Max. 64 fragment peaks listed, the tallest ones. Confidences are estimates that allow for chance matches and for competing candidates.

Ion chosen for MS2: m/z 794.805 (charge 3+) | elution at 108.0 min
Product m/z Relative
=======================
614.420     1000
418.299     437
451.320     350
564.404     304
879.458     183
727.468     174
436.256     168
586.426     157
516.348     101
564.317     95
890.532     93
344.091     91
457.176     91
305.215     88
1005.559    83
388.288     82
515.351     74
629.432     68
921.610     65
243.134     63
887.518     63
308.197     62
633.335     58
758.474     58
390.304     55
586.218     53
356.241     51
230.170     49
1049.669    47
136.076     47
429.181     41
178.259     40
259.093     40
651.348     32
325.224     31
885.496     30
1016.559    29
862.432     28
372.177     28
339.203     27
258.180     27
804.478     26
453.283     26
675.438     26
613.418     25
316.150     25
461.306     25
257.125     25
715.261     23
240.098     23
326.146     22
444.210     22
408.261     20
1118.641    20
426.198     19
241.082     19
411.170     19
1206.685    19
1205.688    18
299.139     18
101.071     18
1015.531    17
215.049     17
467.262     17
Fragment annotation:
mz,ion
451.320,y_1
564.404,y_2
727.468,y_3
890.532,y_4
1005.559,y_5
1118.641,y_6
418.299,b_1
515.351,b_2
614.420,b_3
921.610,b_6
1049.669,b_7
390.304,a_1
586.426,a_3
257.125,int QQ
308.197,int PPL
316.150,int SLD
339.203,int PLQ
436.256,int PPLQ
444.210,int QSLD
467.262,int PLQQ
564.317,int PPLQQ
651.348,int PPLQQS
101.071,imm Q
136.076,imm Y
305.215,tag ion
Putative IDs:
1. (tmtpro)-LPVPPLQQSLDYYLK(tmtpro) 0.99
Chemical formula: C101[13C]14H182N20[15N]4O29; Calculated mass: 2381.3856 Da; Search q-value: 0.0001; Species: Mus musculus; Measured neutral mass: 2381.393 Da; Residues the ladder does not order: P4-L6, Q8-S9

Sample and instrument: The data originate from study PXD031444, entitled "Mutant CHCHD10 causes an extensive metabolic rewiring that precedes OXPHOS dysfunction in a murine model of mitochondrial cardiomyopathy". The sample material stems from Mus musculus. Protein cleavage by trypsin. Fragmentation was carried out by HCD, with Orbitrap Fusion Lumos as the instrument.